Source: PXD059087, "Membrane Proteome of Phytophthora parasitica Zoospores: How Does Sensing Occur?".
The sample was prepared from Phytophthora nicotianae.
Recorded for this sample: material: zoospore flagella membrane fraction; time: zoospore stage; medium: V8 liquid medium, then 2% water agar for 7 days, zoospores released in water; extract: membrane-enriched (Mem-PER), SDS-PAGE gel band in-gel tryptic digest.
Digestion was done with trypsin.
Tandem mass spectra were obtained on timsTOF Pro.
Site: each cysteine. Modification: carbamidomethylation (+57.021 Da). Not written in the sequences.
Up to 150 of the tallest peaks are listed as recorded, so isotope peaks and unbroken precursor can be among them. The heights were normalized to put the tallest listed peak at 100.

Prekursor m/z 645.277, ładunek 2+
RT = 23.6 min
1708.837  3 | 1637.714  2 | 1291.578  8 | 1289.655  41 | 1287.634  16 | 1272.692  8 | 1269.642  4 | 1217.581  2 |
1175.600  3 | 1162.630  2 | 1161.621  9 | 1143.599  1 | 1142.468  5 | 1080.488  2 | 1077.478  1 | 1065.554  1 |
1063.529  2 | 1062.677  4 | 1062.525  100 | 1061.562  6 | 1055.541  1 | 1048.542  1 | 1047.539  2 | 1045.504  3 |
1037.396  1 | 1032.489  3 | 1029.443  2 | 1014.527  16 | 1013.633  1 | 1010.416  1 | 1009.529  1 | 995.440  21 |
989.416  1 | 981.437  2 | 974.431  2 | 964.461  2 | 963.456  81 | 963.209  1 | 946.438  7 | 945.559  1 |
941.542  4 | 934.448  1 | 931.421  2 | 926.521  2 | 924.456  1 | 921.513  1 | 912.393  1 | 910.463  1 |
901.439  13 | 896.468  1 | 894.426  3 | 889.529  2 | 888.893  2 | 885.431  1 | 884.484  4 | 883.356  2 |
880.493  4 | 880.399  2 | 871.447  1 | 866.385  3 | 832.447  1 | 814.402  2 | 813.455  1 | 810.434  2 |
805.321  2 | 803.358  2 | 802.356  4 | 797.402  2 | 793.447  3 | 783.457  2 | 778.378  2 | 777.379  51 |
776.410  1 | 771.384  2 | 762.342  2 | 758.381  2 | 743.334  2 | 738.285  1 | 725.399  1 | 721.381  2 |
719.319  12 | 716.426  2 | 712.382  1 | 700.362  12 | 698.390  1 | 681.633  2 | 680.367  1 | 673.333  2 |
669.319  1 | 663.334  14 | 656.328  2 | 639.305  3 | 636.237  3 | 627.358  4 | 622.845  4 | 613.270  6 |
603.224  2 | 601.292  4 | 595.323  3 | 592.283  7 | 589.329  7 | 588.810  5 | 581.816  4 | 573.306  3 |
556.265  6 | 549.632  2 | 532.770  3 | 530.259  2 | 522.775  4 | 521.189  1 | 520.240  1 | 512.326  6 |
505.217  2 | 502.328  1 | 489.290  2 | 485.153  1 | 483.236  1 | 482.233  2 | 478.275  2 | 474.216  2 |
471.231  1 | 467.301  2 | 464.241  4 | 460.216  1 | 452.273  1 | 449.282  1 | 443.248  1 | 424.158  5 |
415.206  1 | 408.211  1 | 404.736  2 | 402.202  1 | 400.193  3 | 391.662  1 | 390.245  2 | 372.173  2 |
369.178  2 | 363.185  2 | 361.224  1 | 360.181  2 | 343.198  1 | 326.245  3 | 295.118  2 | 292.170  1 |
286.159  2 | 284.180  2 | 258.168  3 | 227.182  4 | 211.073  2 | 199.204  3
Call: FM[+15.9949]EFYAM[+15.9949]YR
P(correct): 90%
Chemical formula: C60H80N12O16S2
Calculated mass: 1288.5257 Da
Share of listed intensity explained: 8%
Bonds covered: 6 of 8
Neutral mass: 1288.539 Da
Order not shown by the fragments: M7-R9
Fragment assignments: y_4 556.265 | y_5 719.319 | y_6 866.385 | y_7 995.440 | y_8 1142.468 | b_3 424.158 | b_6 805.321 | parent-CH4SO²⁺ 613.270